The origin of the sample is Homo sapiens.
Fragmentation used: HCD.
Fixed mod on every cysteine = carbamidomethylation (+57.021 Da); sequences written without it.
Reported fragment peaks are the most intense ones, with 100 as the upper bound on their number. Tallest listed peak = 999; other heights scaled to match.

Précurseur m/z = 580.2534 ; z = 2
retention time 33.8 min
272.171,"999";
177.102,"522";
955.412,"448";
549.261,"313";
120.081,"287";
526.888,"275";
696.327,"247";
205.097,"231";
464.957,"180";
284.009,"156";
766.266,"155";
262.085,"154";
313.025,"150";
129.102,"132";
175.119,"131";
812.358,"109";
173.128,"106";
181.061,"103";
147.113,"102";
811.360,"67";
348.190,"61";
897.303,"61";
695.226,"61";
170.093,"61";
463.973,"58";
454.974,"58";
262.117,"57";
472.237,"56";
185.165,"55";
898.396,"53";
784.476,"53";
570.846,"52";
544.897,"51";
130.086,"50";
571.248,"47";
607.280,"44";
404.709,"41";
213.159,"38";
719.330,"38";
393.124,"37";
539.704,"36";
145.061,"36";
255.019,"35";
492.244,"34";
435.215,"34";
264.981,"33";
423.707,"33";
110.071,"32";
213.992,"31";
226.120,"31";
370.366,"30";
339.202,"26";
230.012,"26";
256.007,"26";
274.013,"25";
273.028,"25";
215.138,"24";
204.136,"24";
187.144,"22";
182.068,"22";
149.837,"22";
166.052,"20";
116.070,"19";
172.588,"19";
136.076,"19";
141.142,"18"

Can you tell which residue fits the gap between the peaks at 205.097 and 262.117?
For a gap of 57.020, the match is glycine (G), with residue mass 57.021.

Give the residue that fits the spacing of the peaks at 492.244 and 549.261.
A residue mass of 57.021, that of glycine (G), matches the observed gap of 57.017.

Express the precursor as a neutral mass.
Taking the proton mass 1.00728 off the m/z and then multiplying by 2 gives 1158.492 Da.

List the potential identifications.
GFGSDFGGSGSGK
Reliability: confident

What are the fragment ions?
[(147.11, "y(1)"), (204.14, "y(2)"), (348.19, "y(4)"), (435.22, "y(5)"), (492.24, "y(6)"), (549.26, "y(7)"), (696.33, "y(8)"), (811.36, "y(9)"), (898.40, "y(10)"), (955.41, "y(11)"), (205.10, "b(2)"), (262.12, "b(3)"), (129.10, "y(1)-18"), (130.09, "y(1)-17"), (177.10, "a(2)"), (571.25, "precursor-18^2"), (120.08, "immonium F")]

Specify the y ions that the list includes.
y1, y2, y4, y5, y6, y7, y8, y9, y10 and y11.